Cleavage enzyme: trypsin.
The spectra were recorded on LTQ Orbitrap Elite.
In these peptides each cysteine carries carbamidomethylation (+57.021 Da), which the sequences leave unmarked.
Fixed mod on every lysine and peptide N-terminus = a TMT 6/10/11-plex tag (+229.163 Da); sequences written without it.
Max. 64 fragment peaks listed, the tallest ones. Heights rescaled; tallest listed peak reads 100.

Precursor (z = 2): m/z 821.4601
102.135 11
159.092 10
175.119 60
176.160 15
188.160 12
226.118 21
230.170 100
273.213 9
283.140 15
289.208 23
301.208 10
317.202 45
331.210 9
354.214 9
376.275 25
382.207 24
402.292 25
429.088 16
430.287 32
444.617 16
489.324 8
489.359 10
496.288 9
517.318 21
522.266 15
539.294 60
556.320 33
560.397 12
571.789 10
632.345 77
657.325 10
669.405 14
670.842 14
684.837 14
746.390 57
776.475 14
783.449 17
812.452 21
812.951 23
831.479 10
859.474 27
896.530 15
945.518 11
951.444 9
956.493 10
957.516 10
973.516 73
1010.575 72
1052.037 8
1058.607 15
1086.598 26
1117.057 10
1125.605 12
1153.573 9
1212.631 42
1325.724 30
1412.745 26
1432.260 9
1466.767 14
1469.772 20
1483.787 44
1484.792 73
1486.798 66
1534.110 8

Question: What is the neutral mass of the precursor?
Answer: Multiplying (m/z − 1.00728) by 2 gives a neutral mass of 1640.906 Da.

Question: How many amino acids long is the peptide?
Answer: 13 residues long.

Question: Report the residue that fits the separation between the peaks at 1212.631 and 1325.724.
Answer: gap=113.093; residue=leucine or isoleucine (L/I); residue mass=113.084

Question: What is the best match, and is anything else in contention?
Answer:
1. SLSDNINLPQGVR, probability 99%

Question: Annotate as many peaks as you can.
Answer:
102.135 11 ?
159.092 10 ?
175.119 60 y1
176.160 15 ?
188.160 12 ?
226.118 21 int(PQ)
230.170 100 cleaved tag
273.213 9 ?
283.140 15 int(PQG)
289.208 23 a1
301.208 10 ?
317.202 45 b1
331.210 9 y3
354.214 9 ?
376.275 25 ?
382.207 24 int(PQGV)
402.292 25 a2
429.088 16 ?
430.287 32 b2
444.617 16 ?
489.324 8 a3
489.359 10 ?
496.288 9 ?
517.318 21 b3
522.266 15 ?
539.294 60 y5-NH3
556.320 33 y5
560.397 12 ?
571.789 10 ?
632.345 77 b4
657.325 10 ?
669.405 14 y6
670.842 14 ?
684.837 14 ?
746.390 57 b5
776.475 14 ?
783.449 17 y7
812.452 21 parent-H2O 2+
812.951 23 parent-NH3 2+
831.479 10 a6
859.474 27 b6
896.530 15 y8
945.518 11 a7
951.444 9 ?
956.493 10 b7-NH3
957.516 10 ?
973.516 73 b7
1010.575 72 y9
1052.037 8 ?
1058.607 15 a8
1086.598 26 b8
1117.057 10 ?
1125.605 12 y10
1153.573 9 ?
1212.631 42 y11
1325.724 30 y12
1412.745 26 ?
1432.260 9 ?
1466.767 14 ?
1469.772 20 ?
1483.787 44 ?
1484.792 73 ?
1486.798 66 ?
1534.110 8 ?

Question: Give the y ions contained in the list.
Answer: y1, y3, y5, y6, y7, y8, y9, y10, y11 and y12.